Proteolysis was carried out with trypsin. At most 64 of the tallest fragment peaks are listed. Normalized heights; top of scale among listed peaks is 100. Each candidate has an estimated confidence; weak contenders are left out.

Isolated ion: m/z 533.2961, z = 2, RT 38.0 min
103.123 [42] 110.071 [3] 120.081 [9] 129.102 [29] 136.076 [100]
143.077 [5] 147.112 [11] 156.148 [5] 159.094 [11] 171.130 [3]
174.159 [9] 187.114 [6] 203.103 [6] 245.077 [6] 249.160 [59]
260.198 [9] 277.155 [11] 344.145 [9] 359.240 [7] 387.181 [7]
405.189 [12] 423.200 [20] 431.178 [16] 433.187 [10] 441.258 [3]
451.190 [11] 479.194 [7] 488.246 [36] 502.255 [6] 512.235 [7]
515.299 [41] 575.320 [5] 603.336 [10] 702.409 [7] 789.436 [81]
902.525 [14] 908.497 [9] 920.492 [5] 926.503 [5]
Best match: YLSVDEVIK
Confidence: confident, 98%
Formula: C49H80N10O16
Calculated monoisotopic mass: 1064.5754 Da
Share of listed intensity explained: 55%
Bonds covered: 6 of 8
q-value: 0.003
Order not shown by the fragments: D5-V7
Peak annotations:
129.102: y1-H2O
136.076: Y immonium
147.112: y1
245.077: int. DE
249.160: a2
260.198: y2
277.155: b2
344.145: int. VDE
431.178: int. SVDE
603.336: y5
702.409: y6
789.436: y7
902.525: y8